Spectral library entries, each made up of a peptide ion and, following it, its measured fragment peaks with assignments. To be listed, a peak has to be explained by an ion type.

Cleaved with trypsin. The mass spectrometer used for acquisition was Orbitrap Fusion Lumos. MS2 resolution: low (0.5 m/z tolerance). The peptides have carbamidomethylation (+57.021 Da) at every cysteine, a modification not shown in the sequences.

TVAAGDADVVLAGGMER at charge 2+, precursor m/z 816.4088
m/z 173.18, Int. 16.31 <a2>
m/z 201.18, Int. 18.30 <b2>
m/z 272.21, Int. 18.69 <b3>
m/z 315.27, Int. 10.52 <a4>
m/z 549.30, Int. 23.63 <y5>
m/z 620.42, Int. 25.46 <y6>
m/z 701.35, Int. 15.55 <b8>
m/z 733.47, Int. 35.40 <y7>
m/z 807.61, Int. 14.86 <p-H2O++>
m/z 832.50, Int. 59.42 <y8>
m/z 931.67, Int. 44.09 <y9>
m/z 1046.59, Int. 40.31 <y10>
m/z 1117.67, Int. 53.76 <y11>
m/z 1232.77, Int. 25.59 <y12>
m/z 1289.72, Int. 100.00 <y13>
m/z 1360.79, Int. 44.41 <y14>
m/z 1431.89, Int. 78.08 <y15>
Assignment confidence: 0.99